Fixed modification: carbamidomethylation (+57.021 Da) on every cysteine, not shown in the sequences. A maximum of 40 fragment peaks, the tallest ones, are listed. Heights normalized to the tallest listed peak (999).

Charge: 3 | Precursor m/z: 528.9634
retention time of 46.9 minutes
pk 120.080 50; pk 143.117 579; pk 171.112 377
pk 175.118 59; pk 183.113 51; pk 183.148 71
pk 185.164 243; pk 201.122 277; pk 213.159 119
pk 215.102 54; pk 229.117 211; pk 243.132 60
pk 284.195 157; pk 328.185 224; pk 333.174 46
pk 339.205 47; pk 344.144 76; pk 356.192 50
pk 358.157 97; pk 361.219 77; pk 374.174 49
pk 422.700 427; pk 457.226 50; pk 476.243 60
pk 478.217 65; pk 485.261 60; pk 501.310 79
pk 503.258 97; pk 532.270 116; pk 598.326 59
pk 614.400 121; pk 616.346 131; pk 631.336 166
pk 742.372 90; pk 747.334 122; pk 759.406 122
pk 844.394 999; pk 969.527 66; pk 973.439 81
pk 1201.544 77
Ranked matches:
1. QVQFIPIQVAQGEK [almost certain, 99%]
Modified residues: none | Molecular formula: C72H117N19O21 | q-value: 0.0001 | Protein match: Specificity protein transcription factor 3 (sptf-3, Q9XW26) | Position in protein: 54-67 | Measured neutral mass: 1583.868 Da
Assigned peaks:
333.174,y3 +GEK
532.270,y5 +AQ
631.336,y6 +V
759.406,y7 +Q
969.527,y9 +PI
485.261,y9²⁺
356.192,b3 +QVQ
503.258,b4 +F
616.346,b5 +I
742.372,y7-NH3
598.326,b5-H2O
120.080,immonium F

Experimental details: The specimen is from Caenorhabditis elegans. Sample conditions: material: embryos; treatment: heat stress (26 °C); extract: GFP-Trap immunoprecipitation. Cleavage enzyme: trypsin. Instrument used: Orbitrap Exploris 480. Fragmentation used: HCD.